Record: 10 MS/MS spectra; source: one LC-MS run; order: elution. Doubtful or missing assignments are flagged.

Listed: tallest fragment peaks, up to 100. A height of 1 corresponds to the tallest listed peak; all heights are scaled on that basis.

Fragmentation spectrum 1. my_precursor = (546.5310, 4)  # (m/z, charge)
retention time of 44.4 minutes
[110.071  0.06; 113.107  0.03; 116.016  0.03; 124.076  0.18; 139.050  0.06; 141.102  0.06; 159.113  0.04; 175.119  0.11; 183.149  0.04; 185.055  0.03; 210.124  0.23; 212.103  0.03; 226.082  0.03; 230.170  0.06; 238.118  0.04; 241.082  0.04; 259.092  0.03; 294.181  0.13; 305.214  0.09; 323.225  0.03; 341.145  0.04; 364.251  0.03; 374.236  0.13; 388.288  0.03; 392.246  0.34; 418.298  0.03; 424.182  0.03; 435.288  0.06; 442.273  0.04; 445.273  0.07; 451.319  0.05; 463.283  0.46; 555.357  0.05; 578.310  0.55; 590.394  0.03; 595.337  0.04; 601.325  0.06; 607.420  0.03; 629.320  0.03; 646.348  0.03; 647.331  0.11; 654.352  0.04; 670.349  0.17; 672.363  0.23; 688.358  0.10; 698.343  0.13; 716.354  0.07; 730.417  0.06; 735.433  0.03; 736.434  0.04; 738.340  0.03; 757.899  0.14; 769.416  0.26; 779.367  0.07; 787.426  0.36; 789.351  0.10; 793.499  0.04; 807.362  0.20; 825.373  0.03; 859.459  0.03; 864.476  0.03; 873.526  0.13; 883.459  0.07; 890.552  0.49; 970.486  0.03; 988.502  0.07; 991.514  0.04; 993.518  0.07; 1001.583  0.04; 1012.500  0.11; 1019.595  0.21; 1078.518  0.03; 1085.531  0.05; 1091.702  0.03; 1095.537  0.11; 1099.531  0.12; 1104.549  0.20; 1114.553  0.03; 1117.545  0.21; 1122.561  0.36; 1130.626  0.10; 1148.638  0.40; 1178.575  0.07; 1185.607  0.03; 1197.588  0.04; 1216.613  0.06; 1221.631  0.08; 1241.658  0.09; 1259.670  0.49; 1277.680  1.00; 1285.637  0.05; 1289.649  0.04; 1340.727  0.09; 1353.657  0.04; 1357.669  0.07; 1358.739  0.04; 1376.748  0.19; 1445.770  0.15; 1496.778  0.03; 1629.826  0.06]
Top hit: (+304.21)-SADC(+57.02)S(-18.01)VEEEPWK(+304.21)R (weak); alternatively (+304.21)-SADC(+57.02)SVE(-18.01)EEPWK(+304.21)R (weak)
Too few site-determining ions to place the modification firmly.
Peaks accounted for under the best match: 175.12 -> y(1) | 241.08 -> internal-EE-18 | 259.09 -> internal-EE | 305.21 -> cleaved tag | 364.25 -> a(1) | 392.25 -> b(1) | 435.29 -> a(2) | 445.27 -> b(2)-18 | 463.28 -> b(2) | 578.31 -> b(3) | 590.39 -> y(2)-17 | 607.42 -> y(2) | 738.34 -> b(4) | 779.37 -> a(5) | 789.35 -> b(5)-18 | 793.50 -> y(3) | 807.36 -> b(5) | 873.53 -> y(4)-17 | 890.55 -> y(4) | 1001.58 -> y(5)-18 | 1019.60 -> y(5) | 1130.63 -> y(6)-18 | 1148.64 -> y(6) | 1259.67 -> y(7)-18 | 1277.68 -> y(7) | 1358.74 -> y(8)-18 | 1376.75 -> y(8) | 1445.77 -> y(9)

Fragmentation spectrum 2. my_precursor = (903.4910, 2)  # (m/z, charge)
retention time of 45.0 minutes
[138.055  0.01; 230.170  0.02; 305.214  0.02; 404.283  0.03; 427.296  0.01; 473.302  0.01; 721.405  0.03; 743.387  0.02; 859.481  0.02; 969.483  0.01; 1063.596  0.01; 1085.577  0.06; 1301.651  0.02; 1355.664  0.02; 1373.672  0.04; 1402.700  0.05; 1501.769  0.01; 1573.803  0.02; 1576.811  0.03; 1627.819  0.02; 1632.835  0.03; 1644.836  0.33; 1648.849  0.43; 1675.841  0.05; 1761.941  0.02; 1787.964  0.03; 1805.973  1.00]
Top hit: (+304.21)-VTSEPEAVSEK(+304.21) with a sodium ion in place of a proton (+21.982 Da); the site is not settled (weak)
Peaks accounted for: 305.21 -> cleaved tag | 404.28 -> b(1) | 721.41 -> b(4) | 859.48 -> y(5) | 1085.58 -> y(7) | 1301.65 -> y(9) | 1355.66 -> b(10) | 1402.70 -> y(10) | 1805.97 -> precursor

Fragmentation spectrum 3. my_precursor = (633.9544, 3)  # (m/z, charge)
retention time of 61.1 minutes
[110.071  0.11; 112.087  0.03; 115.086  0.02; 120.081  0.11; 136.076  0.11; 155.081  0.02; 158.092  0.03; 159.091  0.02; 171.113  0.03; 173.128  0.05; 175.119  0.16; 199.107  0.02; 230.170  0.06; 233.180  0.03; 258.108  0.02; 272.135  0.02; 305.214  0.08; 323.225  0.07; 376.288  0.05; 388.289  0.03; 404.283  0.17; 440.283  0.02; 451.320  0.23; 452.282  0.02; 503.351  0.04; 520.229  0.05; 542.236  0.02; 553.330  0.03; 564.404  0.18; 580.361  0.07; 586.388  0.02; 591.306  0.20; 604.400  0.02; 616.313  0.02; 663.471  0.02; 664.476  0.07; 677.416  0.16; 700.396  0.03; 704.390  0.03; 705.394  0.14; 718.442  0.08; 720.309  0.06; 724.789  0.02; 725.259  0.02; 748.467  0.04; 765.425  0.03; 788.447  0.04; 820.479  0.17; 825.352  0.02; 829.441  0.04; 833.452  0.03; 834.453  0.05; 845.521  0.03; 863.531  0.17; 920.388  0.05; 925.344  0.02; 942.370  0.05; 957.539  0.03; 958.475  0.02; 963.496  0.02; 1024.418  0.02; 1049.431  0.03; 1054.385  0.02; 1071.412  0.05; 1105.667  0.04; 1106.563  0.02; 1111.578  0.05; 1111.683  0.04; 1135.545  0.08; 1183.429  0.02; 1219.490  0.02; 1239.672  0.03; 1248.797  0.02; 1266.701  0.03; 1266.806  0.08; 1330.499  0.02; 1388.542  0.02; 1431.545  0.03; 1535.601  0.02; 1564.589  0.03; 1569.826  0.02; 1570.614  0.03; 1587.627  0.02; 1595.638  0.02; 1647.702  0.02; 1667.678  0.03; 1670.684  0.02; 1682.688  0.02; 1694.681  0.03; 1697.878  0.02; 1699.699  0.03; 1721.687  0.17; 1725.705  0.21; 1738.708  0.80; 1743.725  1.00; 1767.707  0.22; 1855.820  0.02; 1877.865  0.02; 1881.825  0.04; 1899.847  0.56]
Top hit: (+304.21)-FTFEEAEAEC(+57.02)ANR plus a sodium ion in place of a proton (+21.982 Da), site not determined (weak)
Peaks accounted for: 112.09 -> immonium R-17 | 120.08 -> immonium F | 158.09 -> y(1)-17 | 175.12 -> y(1) | 272.14 -> y(2)-17 | 305.21 -> cleaved tag | 452.28 -> b(1) | 520.23 -> y(4) | 553.33 -> b(2) | 700.40 -> b(3) | 720.31 -> y(6) | 724.79 -> y(12)^2+ | 829.44 -> b(4) | 925.34 -> y(8)-17 | 942.37 -> y(8) | 958.48 -> b(5) | 1054.39 -> y(9)-17 | 1071.41 -> y(9) | 1183.43 -> y(10)-17 | 1330.50 -> y(11)-17 | 1431.55 -> y(12)-17 | 1899.85 -> precursor

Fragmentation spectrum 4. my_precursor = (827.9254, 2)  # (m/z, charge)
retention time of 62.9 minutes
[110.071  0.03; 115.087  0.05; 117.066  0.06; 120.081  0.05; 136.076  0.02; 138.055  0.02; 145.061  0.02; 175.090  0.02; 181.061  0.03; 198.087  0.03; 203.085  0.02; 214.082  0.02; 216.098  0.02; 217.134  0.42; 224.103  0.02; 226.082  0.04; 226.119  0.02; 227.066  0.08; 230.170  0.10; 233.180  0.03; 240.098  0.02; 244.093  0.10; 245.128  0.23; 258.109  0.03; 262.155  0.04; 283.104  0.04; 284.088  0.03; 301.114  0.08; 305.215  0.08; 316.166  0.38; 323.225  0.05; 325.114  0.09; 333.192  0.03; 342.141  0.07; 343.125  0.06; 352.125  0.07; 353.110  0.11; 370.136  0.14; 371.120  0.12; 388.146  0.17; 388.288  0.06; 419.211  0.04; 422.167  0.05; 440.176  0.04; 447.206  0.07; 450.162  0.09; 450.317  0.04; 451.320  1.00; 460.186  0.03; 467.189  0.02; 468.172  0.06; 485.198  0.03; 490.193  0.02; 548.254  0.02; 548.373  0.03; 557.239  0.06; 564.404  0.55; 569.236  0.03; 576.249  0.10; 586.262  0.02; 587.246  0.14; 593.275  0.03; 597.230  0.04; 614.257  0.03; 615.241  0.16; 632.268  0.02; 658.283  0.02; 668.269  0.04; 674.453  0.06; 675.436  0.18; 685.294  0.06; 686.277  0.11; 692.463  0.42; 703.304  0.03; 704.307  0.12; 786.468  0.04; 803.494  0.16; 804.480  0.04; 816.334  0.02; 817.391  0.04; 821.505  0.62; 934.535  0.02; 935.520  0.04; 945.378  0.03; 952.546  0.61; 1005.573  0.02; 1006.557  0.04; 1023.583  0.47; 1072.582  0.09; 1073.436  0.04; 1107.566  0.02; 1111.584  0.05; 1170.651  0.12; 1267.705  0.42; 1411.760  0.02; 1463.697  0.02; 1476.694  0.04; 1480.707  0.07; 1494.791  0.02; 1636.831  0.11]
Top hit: QDGSPFAMEQIK(+304.21) (very strong)
Peaks accounted for: 117.07 -> internal-GS-28 | 120.08 -> immonium F | 145.06 -> internal-GS | 175.09 -> internal-AM-28 | 203.09 -> internal-AM | 216.10 -> a(2) | 217.13 -> internal-PF-28 | 226.08 -> b(2)-18 | 227.07 -> b(2)-17 | 240.10 -> internal-EQ-18 | 244.09 -> b(2) | 245.13 -> internal-PF | 258.11 -> internal-EQ | 283.10 -> b(3)-18 | 284.09 -> b(3)-17 | 301.11 -> b(3) | 305.22 -> cleaved tag | 316.17 -> internal-PFA | 370.14 -> b(4)-18 | 371.12 -> b(4)-17 | 388.15 -> b(4) | 447.21 -> internal-PFAM | 451.32 -> y(1) | 460.19 -> internal-AMEQ | 467.19 -> b(5)-18 | 468.17 -> b(5)-17 | 485.20 -> b(5) | 564.40 -> y(2) | 576.25 -> internal-PFAME | 614.26 -> b(6)-18 | 615.24 -> b(6)-17 | 632.27 -> b(6) | 674.45 -> y(3)-18 | 675.44 -> y(3)-17 | 685.29 -> b(7)-18 | 686.28 -> b(7)-17 | 692.46 -> y(3) | 703.30 -> b(7) | 704.31 -> internal-PFAMEQ | 803.49 -> y(4)-18 | 804.48 -> y(4)-17 | 816.33 -> b(8)-18 | 821.51 -> y(4) | 934.54 -> y(5)-18 | 935.52 -> y(5)-17 | 945.38 -> b(9)-18 | 952.55 -> y(5) | 1005.57 -> y(6)-18 | 1006.56 -> y(6)-17 | 1023.58 -> y(6) | 1073.44 -> b(10)-18 | 1170.65 -> y(7) | 1267.71 -> y(8) | 1411.76 -> y(10)

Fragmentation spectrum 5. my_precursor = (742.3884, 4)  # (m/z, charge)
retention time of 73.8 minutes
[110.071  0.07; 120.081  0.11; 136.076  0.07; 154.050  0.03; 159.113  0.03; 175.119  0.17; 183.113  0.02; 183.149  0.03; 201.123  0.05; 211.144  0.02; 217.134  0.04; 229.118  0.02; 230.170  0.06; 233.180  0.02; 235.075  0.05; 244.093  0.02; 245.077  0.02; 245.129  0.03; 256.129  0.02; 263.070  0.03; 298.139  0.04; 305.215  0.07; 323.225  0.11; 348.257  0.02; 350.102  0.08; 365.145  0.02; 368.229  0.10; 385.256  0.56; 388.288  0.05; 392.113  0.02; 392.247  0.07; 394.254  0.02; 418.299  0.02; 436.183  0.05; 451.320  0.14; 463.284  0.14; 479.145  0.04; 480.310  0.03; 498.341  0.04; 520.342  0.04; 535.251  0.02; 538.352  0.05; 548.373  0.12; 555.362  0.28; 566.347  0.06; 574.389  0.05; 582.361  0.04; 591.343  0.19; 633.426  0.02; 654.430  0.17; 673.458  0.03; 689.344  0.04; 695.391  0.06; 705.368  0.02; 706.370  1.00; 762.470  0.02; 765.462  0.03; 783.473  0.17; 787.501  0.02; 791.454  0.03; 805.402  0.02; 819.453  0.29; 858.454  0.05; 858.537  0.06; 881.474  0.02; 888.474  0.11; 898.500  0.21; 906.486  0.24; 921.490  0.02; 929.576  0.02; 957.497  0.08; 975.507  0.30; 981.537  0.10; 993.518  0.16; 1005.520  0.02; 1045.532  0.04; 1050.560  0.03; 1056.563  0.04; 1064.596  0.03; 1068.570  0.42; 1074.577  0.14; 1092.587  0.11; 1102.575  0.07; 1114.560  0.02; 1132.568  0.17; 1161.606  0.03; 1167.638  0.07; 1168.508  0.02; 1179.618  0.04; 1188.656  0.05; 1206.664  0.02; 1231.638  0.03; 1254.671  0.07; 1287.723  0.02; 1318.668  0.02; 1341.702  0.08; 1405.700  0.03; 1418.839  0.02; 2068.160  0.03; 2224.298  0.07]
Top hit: SK(+304.21)LEGAGSATVAEVEMPFYEDK(+304.21) (strong)
Peaks accounted for: 120.08 -> immonium F | 136.08 -> immonium Y | 305.22 -> cleaved tag | 451.32 -> y(1) | 520.34 -> b(2) | 566.35 -> y(2) | 633.43 -> b(3) | 695.39 -> y(3) | 762.47 -> b(4) | 858.45 -> y(4) | 1005.52 -> y(5) | 1102.58 -> y(6) | 1188.66 -> b(10)-18 | 1206.66 -> b(10) | 1287.72 -> b(11)-18

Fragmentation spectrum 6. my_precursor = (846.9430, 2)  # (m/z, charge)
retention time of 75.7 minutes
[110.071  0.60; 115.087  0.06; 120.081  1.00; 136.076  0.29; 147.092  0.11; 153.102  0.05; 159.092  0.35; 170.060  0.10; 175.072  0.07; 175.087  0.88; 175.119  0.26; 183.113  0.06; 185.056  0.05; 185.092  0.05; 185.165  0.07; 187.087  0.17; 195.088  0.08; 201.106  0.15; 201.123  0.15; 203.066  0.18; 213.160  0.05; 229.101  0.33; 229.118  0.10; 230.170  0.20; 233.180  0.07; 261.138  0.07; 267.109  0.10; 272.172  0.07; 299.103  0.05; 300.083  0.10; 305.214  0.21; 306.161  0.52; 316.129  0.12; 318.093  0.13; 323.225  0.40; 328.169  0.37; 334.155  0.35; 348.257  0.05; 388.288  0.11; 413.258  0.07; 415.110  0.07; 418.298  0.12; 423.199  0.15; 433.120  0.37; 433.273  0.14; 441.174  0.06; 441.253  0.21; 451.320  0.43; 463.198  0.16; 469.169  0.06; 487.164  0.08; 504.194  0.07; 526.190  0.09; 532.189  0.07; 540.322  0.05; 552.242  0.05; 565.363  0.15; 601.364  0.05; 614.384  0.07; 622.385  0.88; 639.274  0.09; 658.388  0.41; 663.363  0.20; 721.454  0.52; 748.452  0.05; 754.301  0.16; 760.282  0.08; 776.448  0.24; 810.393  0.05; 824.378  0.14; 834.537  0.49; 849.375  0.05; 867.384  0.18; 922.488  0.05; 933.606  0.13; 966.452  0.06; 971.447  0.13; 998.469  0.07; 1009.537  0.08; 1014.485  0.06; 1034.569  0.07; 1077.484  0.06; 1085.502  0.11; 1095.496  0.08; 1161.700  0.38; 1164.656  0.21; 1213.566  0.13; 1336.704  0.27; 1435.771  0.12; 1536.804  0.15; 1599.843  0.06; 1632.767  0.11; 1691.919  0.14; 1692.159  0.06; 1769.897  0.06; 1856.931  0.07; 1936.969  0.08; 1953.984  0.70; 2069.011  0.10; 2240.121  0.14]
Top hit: DSDDVPMVLVGNK(+304.21) (very strong)
Peaks accounted for: 175.07 -> a(2) | 185.06 -> b(2)-18 | 203.07 -> b(2) | 300.08 -> b(3)-18 | 305.21 -> cleaved tag | 318.09 -> b(3) | 328.17 -> internal-VPM | 415.11 -> b(4)-18 | 433.12 -> b(4) | 441.25 -> internal-PMVL | 451.32 -> y(1) | 504.19 -> a(5) | 532.19 -> b(5) | 540.32 -> internal-PMVLV | 565.36 -> y(2) | 622.39 -> y(3) | 721.45 -> y(4) | 760.28 -> b(7) | 834.54 -> y(5) | 933.61 -> y(6) | 1161.70 -> y(8)

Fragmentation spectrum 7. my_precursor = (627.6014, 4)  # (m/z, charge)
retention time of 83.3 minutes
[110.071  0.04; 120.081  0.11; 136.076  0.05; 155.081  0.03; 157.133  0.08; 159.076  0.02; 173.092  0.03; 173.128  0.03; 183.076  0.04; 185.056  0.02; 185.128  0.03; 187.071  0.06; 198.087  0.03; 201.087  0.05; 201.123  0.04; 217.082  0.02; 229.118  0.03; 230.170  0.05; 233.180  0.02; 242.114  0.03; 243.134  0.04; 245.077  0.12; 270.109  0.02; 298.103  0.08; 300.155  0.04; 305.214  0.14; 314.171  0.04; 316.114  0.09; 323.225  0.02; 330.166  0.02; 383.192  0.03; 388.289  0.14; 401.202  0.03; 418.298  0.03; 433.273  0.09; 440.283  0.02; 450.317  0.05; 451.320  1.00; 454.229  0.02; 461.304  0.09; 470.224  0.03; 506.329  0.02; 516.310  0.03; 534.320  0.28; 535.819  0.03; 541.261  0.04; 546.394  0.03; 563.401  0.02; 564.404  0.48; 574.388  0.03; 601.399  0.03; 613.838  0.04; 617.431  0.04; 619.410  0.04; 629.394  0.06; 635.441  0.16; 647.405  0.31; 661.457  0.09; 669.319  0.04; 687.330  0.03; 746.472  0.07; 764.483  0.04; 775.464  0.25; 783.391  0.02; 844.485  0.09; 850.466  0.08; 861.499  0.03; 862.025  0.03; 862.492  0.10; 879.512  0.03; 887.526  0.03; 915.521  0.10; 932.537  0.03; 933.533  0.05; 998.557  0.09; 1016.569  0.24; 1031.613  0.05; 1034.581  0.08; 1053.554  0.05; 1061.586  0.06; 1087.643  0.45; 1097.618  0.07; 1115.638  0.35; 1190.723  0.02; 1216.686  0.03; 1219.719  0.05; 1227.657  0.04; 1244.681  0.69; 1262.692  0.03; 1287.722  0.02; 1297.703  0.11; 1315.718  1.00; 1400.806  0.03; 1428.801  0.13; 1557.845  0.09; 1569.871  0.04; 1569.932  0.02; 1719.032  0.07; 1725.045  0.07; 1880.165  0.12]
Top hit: unidentified

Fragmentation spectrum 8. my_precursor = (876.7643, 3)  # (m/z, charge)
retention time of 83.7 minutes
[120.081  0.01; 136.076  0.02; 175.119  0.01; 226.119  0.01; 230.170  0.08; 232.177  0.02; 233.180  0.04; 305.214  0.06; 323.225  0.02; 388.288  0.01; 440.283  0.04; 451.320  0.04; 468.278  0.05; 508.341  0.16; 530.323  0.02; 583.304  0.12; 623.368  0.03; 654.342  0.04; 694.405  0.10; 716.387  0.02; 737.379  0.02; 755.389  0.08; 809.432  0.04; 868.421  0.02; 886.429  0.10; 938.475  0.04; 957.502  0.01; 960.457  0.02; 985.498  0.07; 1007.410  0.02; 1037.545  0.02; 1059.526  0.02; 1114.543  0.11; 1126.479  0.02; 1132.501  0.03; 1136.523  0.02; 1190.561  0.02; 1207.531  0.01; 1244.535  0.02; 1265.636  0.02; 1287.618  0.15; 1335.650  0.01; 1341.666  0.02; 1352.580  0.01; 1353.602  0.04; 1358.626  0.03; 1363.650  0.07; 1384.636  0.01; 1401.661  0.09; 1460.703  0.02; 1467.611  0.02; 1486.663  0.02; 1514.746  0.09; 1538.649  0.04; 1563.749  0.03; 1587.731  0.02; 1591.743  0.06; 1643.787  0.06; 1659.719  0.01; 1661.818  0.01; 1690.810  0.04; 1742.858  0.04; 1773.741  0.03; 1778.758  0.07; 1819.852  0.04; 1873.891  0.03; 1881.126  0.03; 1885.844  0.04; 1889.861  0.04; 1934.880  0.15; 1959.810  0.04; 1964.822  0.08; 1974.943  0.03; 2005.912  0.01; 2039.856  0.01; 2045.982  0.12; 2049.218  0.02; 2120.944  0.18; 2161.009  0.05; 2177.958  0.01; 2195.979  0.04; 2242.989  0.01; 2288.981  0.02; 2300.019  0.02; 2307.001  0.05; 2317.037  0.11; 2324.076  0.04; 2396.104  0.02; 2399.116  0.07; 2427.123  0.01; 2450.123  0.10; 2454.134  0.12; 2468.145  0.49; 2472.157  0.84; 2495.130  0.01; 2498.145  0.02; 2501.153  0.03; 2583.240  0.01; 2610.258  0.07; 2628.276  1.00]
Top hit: no peptide assigned

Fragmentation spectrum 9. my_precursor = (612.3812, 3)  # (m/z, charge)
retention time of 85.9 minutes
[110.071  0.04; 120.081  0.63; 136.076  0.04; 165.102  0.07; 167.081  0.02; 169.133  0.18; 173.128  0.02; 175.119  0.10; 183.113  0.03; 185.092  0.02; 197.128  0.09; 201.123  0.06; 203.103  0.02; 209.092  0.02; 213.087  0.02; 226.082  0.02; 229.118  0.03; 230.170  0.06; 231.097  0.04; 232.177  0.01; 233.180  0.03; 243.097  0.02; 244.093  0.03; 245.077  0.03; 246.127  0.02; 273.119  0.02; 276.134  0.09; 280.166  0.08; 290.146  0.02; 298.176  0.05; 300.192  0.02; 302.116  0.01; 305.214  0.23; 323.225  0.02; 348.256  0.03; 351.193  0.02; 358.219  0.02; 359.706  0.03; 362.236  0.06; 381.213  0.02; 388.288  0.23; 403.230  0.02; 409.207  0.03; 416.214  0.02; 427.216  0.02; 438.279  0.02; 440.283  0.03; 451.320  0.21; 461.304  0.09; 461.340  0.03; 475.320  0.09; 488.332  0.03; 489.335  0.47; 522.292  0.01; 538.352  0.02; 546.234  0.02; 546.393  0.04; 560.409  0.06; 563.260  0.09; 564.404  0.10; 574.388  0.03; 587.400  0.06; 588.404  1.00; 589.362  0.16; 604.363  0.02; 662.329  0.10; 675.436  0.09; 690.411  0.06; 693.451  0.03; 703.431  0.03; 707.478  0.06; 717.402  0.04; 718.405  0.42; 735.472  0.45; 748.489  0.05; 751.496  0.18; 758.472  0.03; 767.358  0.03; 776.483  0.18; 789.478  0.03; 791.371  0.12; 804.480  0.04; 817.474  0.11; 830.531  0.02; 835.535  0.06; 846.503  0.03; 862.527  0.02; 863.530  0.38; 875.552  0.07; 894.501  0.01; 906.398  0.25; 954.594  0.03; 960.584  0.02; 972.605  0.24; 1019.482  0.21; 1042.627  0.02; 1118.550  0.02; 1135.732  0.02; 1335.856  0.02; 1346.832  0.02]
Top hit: (+304.21)-ALVFQPVT(-18.01)ELK(+304.21) (moderate); alternatively (+304.21)-ALVFQPVTE(-18.01)LK(+304.21) (very weak)
Too few site-determining ions to place the modification firmly.
Peaks accounted for under the best match: 120.08 -> immonium F | 165.10 -> internal-VT(-18.01)-18 | 169.13 -> internal-PV-28 | 183.11 -> internal-VT(-18.01) | 185.09 -> internal-T(-18.01)E-28 | 197.13 -> internal-PV | 213.09 -> internal-T(-18.01)E | 276.13 -> internal-FQ | 280.17 -> internal-PVT(-18.01) | 305.21 -> cleaved tag | 348.26 -> a(1) | 409.21 -> internal-PVT(-18.01)E | 438.28 -> y(5)^2+ | 451.32 -> y(1) | 461.34 -> a(2) | 489.34 -> b(2) | 522.29 -> internal-PVT(-18.01)EL | 546.39 -> y(2)-18 | 560.41 -> a(3) | 564.40 -> y(2) | 588.40 -> b(3) | 675.44 -> y(3)-18 | 693.45 -> y(3) | 707.48 -> a(4) | 735.47 -> b(4) | 758.47 -> y(4)-18 | 776.48 -> y(4) | 835.54 -> a(5) | 846.50 -> b(5)-17 | 863.53 -> b(5) | 875.55 -> y(5) | 954.59 -> y(6)-18 | 960.58 -> b(6) | 972.61 -> y(6) | 1042.63 -> b(7)-17

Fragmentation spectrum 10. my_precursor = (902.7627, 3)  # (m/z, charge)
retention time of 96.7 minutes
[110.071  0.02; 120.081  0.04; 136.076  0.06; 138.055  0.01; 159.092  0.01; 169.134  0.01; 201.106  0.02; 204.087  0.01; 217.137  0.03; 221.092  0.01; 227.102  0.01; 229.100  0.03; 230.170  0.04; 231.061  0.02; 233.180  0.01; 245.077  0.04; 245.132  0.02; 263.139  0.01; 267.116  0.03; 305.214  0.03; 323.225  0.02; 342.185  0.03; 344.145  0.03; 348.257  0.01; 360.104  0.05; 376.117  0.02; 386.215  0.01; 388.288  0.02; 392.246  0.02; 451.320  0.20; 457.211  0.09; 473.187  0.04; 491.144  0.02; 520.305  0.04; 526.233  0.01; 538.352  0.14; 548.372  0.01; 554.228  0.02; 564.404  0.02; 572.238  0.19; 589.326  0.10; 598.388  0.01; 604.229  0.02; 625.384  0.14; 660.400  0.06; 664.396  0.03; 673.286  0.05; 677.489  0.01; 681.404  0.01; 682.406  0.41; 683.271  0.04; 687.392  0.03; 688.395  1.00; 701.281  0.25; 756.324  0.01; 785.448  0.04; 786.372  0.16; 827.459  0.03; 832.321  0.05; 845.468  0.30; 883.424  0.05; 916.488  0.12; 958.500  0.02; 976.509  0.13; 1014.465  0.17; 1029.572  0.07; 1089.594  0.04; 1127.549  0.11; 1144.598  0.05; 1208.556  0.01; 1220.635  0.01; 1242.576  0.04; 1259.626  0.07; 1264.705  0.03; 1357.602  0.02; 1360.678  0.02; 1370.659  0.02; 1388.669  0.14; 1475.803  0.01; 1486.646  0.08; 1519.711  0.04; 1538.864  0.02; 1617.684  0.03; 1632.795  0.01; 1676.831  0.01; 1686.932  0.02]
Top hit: (+304.21)-SQS(+79.97)VPMLDDEMLMYGSSK(+304.21) (very strong)
Peaks accounted for: 136.08 -> immonium Y | 201.11 -> internal-PM-28 | 217.14 -> internal-ML-28 | 221.09 -> internal-YG | 229.10 -> internal-PM | 231.06 -> internal-DD | 245.08 -> internal-DE | 245.13 -> internal-ML | 305.21 -> cleaved tag | 342.19 -> internal-PML | 344.15 -> internal-LDD | 360.10 -> internal-DDE | 376.12 -> internal-DEM | 392.25 -> b(1) | 451.32 -> y(1) | 457.21 -> internal-PMLD | 473.19 -> internal-LDDE | 491.14 -> internal-DDEM | 520.31 -> b(2) | 538.35 -> y(2) | 572.24 -> internal-PMLDD | 589.33 -> b(3)-98 | 625.38 -> y(3) | 664.40 -> y(4)-18 | 682.41 -> y(4) | 688.40 -> b(4)-98 | 701.28 -> internal-PMLDDE | 785.45 -> b(5)-98 | 786.37 -> b(4) | 827.46 -> y(5)-18 | 845.47 -> y(5) | 883.42 -> b(5) | 916.49 -> b(6)-98 | 958.50 -> y(6)-18 | 976.51 -> y(6) | 1014.47 -> b(6) | 1029.57 -> b(7)-98 | 1089.59 -> y(7) | 1127.55 -> b(7) | 1144.60 -> b(8)-98 | 1220.64 -> y(8) | 1242.58 -> b(8) | 1259.63 -> b(9)-98 | 1357.60 -> b(9) | 1388.67 -> b(10)-98 | 1486.65 -> b(10) | 1519.71 -> b(11)-98 | 1617.68 -> b(11) | 1632.80 -> b(12)-98

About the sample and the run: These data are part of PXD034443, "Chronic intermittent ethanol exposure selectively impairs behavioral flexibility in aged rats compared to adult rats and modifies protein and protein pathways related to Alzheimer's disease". This sample is of Rattus norvegicus origin. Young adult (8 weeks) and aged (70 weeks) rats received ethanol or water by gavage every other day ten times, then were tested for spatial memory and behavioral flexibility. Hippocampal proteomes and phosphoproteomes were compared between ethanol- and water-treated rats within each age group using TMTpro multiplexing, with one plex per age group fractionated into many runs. Conditions of this sample: material: hippocampus; time: young adult (8 weeks old at start); tmt mix: ethanol gavage and water gavage rats; fraction: 16. Digestion: trypsin. Recorded on Q Exactive HF.